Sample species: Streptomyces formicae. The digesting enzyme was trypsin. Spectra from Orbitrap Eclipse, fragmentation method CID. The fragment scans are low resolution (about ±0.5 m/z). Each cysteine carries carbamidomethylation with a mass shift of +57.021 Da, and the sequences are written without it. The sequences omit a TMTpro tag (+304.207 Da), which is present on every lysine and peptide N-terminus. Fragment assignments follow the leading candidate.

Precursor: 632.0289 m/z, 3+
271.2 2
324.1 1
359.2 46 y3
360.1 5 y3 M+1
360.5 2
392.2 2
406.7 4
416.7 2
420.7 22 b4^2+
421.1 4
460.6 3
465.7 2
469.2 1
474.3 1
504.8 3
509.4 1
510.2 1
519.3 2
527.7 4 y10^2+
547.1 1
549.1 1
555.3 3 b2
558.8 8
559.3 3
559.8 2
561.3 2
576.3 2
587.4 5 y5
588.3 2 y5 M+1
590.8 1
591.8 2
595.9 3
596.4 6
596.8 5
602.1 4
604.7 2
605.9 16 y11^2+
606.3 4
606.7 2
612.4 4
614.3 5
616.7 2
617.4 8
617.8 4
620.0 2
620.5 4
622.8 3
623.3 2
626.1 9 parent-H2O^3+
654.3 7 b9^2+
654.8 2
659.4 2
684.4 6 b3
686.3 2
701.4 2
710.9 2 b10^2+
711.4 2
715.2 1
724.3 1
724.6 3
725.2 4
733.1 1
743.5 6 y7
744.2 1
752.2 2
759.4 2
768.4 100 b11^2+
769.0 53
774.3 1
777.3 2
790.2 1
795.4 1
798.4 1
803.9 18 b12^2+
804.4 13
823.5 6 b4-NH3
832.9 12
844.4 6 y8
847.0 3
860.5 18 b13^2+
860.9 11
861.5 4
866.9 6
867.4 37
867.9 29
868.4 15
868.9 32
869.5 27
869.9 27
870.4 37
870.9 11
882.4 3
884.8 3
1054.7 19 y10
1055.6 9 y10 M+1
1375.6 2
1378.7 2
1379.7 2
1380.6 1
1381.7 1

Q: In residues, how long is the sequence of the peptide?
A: Its length is 14 residues.

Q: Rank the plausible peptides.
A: SYERPLTGVIDALR
Certainty: 99%
Other candidates: n/a